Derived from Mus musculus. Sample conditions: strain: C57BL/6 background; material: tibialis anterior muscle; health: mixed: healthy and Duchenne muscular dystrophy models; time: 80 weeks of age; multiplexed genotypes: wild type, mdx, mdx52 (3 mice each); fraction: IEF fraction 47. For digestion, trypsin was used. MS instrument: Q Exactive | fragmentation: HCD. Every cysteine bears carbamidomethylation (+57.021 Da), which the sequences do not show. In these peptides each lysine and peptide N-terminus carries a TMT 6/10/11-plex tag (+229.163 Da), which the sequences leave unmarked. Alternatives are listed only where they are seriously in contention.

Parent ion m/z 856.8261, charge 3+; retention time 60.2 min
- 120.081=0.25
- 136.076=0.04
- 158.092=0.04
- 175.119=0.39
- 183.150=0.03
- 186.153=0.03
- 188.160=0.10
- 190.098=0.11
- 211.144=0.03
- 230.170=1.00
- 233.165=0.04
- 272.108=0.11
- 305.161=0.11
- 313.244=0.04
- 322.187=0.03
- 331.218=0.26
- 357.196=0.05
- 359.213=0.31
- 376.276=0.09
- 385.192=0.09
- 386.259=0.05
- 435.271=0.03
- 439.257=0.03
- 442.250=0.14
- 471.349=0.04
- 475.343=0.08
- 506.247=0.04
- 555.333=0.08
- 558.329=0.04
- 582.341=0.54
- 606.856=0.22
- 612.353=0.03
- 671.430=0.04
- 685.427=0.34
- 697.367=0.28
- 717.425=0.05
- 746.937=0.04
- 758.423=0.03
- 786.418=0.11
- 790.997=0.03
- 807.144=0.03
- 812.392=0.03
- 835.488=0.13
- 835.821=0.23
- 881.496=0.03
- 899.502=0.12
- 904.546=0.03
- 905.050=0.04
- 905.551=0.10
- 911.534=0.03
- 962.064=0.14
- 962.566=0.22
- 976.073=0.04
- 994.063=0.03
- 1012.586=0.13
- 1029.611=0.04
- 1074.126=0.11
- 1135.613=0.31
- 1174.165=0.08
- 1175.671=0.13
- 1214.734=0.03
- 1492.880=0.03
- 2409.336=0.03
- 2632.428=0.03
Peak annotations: 120.081 [Imm-F]; 158.092 [y_1-NH3]; 175.119 [y_1]; 230.170 [tag ion]; 305.161 [y_2-NH3]; 322.187 [y_2]; 331.218 [a_1]; 359.213 [b_1]; 435.271 [y_3]; 439.257 [int PLLD]; 442.250 [b_2-CH4SO]; 506.247 [b_2]; 555.333 [b_3-CH4SO]; 582.341 [y_4]; 612.353 [b_4-CH4SO]; 697.367 [y_5]; 717.425 [b_9++]; 746.937 [y_10++]; 786.418 [b_6-CH4SO]; 812.392 [y_6]; 835.488 [parent-CH4SO+++]; 835.821 [parent-CH4SO+++ iso1]; 899.502 [b_7-CH4SO]; 994.063 [b_14++]; 1012.586 [b_8-CH4SO]; 1135.613 [y_9]; 1492.880 [y_10]
Putative peptide: EM(ox)LGSSLIKPLLDDFLFR 0.99
Mods: oxidation on M2; Chemical formula: C113[13C]8H196N24[15N]2O32S; Monoisotopic mass: 2567.4439 Da; Mass error: +4.9 ppm; Intensity explained: 64%; Cleavages seen: 10 of 17; From protein: Ubiquitin carboxyl-terminal hydrolase 24 (Usp24, B1AY13); Observed mass: 2567.456 Da